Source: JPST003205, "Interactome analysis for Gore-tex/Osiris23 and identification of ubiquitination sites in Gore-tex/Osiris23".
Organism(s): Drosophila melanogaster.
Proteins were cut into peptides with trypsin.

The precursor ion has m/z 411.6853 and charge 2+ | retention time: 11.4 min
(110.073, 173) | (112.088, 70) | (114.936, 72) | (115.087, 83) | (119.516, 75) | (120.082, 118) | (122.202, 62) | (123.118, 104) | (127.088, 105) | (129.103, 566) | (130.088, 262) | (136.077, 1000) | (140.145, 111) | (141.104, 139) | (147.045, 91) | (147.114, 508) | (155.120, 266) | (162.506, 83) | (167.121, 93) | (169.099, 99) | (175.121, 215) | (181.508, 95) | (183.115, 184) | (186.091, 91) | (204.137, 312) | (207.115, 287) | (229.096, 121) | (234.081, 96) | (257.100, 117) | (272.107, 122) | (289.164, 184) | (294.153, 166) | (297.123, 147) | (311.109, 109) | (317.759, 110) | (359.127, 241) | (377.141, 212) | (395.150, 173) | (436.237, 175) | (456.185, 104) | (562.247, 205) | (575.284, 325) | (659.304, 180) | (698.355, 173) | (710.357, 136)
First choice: YPDQDGK (very likely)
PTMs: none
Formula: C35H51N9O14
Bonds covered: 4 of 6
Order not fixed by the main ion series: D3-D5
Peak annotations:
129.103: y1-H2O
130.088: y1-NH3
136.077: imm(Y)
147.114: y1
204.137: y2
562.247: y5
659.304: y6